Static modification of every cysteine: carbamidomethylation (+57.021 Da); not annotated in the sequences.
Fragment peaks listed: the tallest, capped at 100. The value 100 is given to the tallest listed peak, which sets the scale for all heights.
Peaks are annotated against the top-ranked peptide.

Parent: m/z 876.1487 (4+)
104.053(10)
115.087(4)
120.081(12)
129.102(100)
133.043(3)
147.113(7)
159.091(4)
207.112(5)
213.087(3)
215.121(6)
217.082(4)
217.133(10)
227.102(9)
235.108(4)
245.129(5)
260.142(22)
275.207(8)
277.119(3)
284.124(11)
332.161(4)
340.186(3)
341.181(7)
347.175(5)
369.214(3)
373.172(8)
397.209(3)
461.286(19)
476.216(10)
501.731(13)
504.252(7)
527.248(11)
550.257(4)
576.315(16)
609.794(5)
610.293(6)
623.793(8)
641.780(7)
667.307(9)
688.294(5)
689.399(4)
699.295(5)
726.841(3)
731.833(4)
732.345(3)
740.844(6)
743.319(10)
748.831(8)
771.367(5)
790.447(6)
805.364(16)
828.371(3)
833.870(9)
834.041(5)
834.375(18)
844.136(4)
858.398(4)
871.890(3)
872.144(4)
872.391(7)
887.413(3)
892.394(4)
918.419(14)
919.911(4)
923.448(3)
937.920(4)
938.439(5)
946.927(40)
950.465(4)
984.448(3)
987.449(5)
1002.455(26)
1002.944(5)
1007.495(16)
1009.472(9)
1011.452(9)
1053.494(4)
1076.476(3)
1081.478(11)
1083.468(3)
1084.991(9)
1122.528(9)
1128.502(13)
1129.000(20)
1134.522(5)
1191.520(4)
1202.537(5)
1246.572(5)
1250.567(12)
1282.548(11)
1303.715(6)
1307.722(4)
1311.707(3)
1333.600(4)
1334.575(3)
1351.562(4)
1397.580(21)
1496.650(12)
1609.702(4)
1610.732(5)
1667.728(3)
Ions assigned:
147.113 → y1
275.207 → y2
461.286 → y3
576.315 → y4
689.399 → y5
790.447 → y6
950.465 → y7
1007.495 → y8
504.252 → y8^2+
1122.528 → y9
1282.548 → y10
641.780 → y10^2+
1397.580 → y11
699.295 → y11^2+
1496.650 → y12
748.831 → y12^2+
918.419 → y15^2+
1011.452 → y17^2+
1084.991 → y18^2+
1128.502 → y19^2+
1250.567 → y21^2+
834.041 → y21^3+
872.391 → y22^3+
1081.478 → y28^3+
260.142 → b2
347.175 → b3
476.216 → b4
688.294 → b6
1002.455 → b9
501.731 → b9^2+
550.257 → b10^2+
1246.572 → b11
623.793 → b11^2+
1333.600 → b12
667.307 → b12^2+
740.844 → b13^2+
1609.702 → b14
805.364 → b14^2+
833.870 → b15^2+
946.927 → b17^2+
129.102 → y1-H2O
1002.944 → y17-NH3^2+
1334.575 → y23-H2O^2+
984.448 → b9-H2O
731.833 → b13-H2O^2+
937.920 → b17-H2O^2+
871.890 → prec-NH3^4+
207.112 → int FS-CO
213.087 → int PD
217.082 → int SE
217.133 → int PF-CO
227.102 → int EP
235.108 → int FS
245.129 → int PF
277.119 → int FE
284.124 → int ADP
332.161 → int PFS
340.186 → int PEI
341.181 → int PDK
397.209 → int GPEI
527.248 → int PDKAD
104.053 → Imm-M
120.081 → Imm-F
133.043 → Imm-C(cam)
159.091 → Imm-W
834.375 → b15^2+ M+1
872.144 → prec-NH3^4+ M+1
1129.000 → y19^2+ M+1
Top candidate: MKSEPDKADPFSFEGPEIVDCDGCTIDWKK
Match confidence: very strong, 99%
Alternative assignments: none close
Modified residues: only the fixed ones; Molecular formula: C152H229N37O52S3; Calculated monoisotopic mass: 3500.5574 Da; Precursor mass error: +2.4 ppm; Cleavages seen: 25 of 29; From protein: Nucleosome assembly protein 1-like 4 (NAP1L4, Q99733); Location: 227-256; Organism: Homo sapiens; Neutral mass: 3500.566 Da

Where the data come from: Source organism: Homo sapiens. The sample: extract: whole proteome; method: triplex SILAC (light/medium/heavy), basic reversed-phase fractionation, Q Exactive; silac mix: light DMSO, medium lenalidomide 1 uM, heavy lenalidomide 10 uM; fraction: 02. Proteins were cut into peptides with trypsin. Fragmented using HCD.